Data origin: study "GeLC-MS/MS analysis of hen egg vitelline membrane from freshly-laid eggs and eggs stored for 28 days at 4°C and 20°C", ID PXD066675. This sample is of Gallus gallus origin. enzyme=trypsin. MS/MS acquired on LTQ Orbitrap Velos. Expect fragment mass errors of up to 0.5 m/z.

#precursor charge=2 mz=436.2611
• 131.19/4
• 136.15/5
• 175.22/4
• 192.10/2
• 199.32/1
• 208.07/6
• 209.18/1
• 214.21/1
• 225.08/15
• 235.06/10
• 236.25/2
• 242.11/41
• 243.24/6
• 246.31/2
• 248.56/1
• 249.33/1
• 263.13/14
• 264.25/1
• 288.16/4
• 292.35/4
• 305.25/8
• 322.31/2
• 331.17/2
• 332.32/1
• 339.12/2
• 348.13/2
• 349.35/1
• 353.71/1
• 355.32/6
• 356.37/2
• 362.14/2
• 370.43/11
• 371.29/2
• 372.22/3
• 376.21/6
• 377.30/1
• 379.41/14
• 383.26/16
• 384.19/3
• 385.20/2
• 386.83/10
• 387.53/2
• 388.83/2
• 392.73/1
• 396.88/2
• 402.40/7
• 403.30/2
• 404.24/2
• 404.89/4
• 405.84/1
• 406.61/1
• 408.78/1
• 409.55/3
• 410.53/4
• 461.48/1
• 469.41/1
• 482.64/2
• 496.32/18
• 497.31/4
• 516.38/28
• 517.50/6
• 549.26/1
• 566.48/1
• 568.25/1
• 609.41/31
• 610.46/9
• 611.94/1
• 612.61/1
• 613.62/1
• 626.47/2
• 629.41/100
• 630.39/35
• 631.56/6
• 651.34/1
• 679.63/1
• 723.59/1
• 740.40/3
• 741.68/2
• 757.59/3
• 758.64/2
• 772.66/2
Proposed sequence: VYILHAR - secure
PTMs: none; Molecular formula: C41H66N12O9; Theoretical neutral mass: 870.5076 Da; Error: +0.1 ppm; Explained intensity: 26%; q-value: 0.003; Source protein: Zona pellucida glycoprotein 1 (ZP1, A0A8V0Z7G6); Position in protein: 780-786; Specificity: one end was not made by the enzyme; Order taken from the database: none
Peaks accounted for: {"Y immonium": 136.15, "y1+": 175.22, "a2+": 235.06, "b2+": 263.13, "b3+": 376.21, "b3+ isotope": 377.30, "y3+": 383.26, "y3+ isotope": 384.19, "y6++": 386.83, "y4+": 496.32, "y4+ isotope": 497.31, "y5+": 609.41, "y5+ isotope": 610.46, "b5+": 626.47}